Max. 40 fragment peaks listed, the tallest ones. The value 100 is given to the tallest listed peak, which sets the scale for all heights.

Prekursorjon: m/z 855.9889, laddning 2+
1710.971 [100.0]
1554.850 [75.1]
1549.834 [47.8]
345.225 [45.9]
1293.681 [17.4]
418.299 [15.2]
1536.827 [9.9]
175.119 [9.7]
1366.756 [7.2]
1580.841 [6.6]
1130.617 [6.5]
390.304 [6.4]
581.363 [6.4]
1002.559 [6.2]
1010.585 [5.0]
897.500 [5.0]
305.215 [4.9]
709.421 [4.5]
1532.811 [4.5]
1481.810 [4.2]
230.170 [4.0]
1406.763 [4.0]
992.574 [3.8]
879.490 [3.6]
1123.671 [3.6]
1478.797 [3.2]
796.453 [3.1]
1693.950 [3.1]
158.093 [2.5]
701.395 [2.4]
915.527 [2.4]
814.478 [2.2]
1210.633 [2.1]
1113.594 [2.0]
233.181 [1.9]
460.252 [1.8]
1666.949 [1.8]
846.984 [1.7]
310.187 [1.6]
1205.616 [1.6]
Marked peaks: 175.119 y1 +R, 345.225 y3 +GL, 460.252 y4 +D, 701.395 y6 +LQ, 814.478 y7 +L, 915.527 y8 +T, 1002.559 y9 +S, 1130.617 y10 +Q, 1293.681 y11 +Y, 418.299 b1 +[TMTpro]-L, 581.363 b2 +Y, 709.421 b3 +Q, 796.453 b4 +S, 897.500 b5 +T, 1010.585 b6 +L, 1123.671 b7 +L, 1366.756 b9 +QD, 158.093 y1-17, 1113.594 y10-17, 879.490 b5-18, 992.574 b6-18, 390.304 a1, 846.984 precursor-18^2, 1710.971 precursor, 305.215 whole tag
Ranked matches: {"[TMTpro]-LYQSTLLQDGLR": 0.99}
Formula: C70[13C]7H128N18[15N]2O23
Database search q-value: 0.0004
From protein: Kelch-like protein 41 (KLHL41, A0A9F2N2A7)
Species: Python bivittatus
Neutral mass: 1709.963 Da

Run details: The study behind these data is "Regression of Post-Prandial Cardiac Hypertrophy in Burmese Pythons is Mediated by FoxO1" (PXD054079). Organism: Python bivittatus. Sample details: material: heart ventricle tissue; mixed: pooled feeding timepoints (TMT multiplex). Digestion: trypsin. Acquired on Q Exactive HF-X. Charge deconvolution was applied to those fragments whose charge was readable.